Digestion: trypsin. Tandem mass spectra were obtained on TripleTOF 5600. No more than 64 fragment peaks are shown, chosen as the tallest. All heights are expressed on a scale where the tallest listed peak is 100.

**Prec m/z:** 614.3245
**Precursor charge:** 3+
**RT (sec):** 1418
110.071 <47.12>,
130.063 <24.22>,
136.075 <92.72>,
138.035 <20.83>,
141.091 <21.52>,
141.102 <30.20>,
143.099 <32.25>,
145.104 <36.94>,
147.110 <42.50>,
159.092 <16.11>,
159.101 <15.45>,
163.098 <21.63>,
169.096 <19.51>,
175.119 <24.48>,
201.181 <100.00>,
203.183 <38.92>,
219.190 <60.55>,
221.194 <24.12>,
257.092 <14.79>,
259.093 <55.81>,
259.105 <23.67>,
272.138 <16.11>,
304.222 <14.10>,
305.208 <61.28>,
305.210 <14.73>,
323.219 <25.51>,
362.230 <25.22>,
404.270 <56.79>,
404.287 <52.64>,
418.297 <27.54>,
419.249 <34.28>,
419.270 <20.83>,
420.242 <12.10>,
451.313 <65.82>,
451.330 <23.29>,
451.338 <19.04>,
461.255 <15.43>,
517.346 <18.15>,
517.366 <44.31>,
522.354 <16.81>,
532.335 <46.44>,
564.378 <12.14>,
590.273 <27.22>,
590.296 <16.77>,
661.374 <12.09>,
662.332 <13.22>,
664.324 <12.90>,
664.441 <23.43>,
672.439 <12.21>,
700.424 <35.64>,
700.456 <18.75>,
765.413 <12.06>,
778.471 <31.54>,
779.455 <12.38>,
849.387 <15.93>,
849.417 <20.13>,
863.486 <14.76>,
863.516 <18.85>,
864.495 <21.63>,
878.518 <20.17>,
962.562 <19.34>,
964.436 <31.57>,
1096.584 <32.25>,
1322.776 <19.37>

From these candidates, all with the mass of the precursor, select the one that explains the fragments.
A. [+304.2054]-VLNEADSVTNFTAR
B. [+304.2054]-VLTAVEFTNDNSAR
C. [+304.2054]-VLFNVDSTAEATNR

[+304.2054]-VLFNVDSTAEATNR (C).

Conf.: 0.99
Fragment assignments:
ion	m/z
y1+ +R	175.12
y4+ +ATN	461.26
y5+ +E	590.30
y8+ +STA	849.42
y9+ +D	964.44
b1+ +[+304.2054]-V	404.29
b2+ +L	517.37
b3+ +F	664.44
b4+ +N	778.47
y2-NH3+	272.14